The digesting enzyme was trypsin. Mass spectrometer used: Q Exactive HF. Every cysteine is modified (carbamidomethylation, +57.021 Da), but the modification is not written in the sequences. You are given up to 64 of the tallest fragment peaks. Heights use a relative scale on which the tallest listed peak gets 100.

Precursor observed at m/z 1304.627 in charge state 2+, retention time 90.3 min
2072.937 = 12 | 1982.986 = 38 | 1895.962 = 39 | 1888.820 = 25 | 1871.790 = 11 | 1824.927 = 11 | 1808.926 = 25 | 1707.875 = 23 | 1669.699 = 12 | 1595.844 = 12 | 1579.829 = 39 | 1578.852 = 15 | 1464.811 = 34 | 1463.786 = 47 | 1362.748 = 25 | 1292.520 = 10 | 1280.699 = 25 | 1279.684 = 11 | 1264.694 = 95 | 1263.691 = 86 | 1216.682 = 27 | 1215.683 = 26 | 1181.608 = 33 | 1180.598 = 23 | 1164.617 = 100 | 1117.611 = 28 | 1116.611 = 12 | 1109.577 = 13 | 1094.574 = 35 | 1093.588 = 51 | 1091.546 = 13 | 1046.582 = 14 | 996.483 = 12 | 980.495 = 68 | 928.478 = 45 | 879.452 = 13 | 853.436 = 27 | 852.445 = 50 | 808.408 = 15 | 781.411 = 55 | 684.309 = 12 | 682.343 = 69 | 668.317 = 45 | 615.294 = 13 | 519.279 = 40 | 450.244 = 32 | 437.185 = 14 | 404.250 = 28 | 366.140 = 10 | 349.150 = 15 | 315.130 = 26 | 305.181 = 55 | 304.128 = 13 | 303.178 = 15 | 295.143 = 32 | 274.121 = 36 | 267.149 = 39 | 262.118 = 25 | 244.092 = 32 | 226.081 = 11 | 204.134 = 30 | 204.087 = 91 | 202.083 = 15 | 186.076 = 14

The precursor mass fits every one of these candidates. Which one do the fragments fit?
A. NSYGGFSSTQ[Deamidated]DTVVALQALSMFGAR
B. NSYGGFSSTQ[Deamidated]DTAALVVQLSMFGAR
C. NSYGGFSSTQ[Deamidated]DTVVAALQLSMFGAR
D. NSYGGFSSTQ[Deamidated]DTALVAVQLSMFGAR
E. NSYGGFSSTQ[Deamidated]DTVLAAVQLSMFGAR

Best fit: A

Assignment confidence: 90%
Ions assigned:
y_3 303.178
y_4 450.244
y_6 668.317
y_7 781.411
y_8 852.445
y_9 980.495
y_10 1093.588
y_11 1164.617
y_12 1263.691
y_13 1362.748
y_14 1463.786
y_15 1578.852
y_16 1707.875
y_17 1808.926
y_18 1895.962
y_19 1982.986
b_2 202.083
int GGF 262.118
int GGFS 349.150
y_12 13C 1264.694